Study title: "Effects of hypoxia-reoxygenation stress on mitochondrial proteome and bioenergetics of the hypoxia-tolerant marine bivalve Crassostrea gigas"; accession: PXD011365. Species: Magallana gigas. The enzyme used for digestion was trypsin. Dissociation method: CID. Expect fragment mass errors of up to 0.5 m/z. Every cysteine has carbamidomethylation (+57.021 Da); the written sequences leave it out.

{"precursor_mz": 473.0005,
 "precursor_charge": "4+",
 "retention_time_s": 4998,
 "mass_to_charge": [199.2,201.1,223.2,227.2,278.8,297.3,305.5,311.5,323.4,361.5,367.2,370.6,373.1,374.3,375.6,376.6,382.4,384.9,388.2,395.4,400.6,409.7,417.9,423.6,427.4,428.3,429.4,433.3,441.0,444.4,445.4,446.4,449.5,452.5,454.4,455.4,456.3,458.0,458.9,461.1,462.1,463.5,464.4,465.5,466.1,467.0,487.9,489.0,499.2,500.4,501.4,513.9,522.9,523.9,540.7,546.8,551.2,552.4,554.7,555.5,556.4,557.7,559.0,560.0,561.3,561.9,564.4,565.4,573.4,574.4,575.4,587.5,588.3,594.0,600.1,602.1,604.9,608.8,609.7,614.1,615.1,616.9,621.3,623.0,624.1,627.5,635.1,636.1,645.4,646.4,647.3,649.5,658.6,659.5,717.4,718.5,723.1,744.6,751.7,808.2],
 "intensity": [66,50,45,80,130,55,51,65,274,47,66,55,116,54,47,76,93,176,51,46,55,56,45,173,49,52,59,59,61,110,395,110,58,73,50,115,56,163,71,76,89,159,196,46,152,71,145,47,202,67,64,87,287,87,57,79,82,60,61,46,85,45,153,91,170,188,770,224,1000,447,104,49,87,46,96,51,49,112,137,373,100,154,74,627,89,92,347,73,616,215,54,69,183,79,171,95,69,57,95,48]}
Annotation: y3 388.2, y4 445.4, y6 645.4, y6^2 323.4, y7 744.6, y9^2 487.9, y10^2 561.3, y11^2 635.1, b5 621.3, b6^2 384.9, b9^2 573.4, b10^2 623.0, b11^2 658.6, b13^2 751.7, y5-18 556.4, y6-18 627.5, b9-18^2 564.4, b10-18^2 614.1, a3 367.2, y4+i 446.4, y6+i 646.4
Match: HKEPEFFE[Methyl]SVAEGLKK
Confidence in the match: 65%
Observed mass: 1887.973 Da